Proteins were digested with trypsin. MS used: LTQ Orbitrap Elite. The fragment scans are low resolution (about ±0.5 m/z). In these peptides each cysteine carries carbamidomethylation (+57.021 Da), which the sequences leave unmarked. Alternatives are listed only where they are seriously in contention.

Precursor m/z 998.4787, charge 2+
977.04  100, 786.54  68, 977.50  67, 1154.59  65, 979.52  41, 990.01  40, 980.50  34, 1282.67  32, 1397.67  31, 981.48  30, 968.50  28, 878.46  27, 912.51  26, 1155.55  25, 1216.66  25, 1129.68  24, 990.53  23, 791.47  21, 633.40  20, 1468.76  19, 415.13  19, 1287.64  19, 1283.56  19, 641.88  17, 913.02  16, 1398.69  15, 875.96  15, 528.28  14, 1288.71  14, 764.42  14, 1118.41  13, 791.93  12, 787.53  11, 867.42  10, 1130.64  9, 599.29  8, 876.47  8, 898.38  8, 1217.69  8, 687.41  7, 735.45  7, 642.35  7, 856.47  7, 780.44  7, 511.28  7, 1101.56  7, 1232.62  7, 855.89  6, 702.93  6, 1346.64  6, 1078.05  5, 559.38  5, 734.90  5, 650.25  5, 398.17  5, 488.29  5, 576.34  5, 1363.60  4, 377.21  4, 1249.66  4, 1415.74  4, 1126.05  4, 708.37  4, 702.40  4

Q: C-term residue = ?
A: Lysine, written K.

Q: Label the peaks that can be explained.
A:
377.21 y3 +MVK
576.34 y5 +AQ
633.40 y6 +G
764.42 y7 +M
878.46 y8 +N
1154.59 y10 +FE
1282.67 y11 +K
641.88 y11++
1397.67 y12 +D
1468.76 y13 +A
734.90 y13++
791.47 y14++ +L
855.89 y15++ +E
912.51 y16++ +I
415.13 b3 +[Carbamyl]-EIE
528.28 b4 +L
599.29 b5 +A
1232.62 b10
1363.60 b11 +M
875.96 b15++
488.29 y4-NH3
559.38 y5-NH3
398.17 b3-NH3
511.28 b4-NH3
1101.56 b9-NH3
1346.64 b11-NH3
1155.55 y10 iso1
1283.56 y11 iso1
1398.69 y12 iso1

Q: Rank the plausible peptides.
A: [Carbamyl]-EIELADKFENMGAQMVK [85%]; or none of these [15%]

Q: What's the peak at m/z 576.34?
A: That's y5 at m/z 576.34, in other words the last 5 residues (AQMVK), charge 1+.

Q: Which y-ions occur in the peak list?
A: y3, y5, y6, y7, y8, y10, y11, y12, y13, y14, y15 and y16.

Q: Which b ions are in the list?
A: b3, b4, b5, b10, b11 and b15.

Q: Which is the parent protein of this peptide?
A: Chaperonin GroEL (groEL, A0A1E7YW66), residues 59 to 75.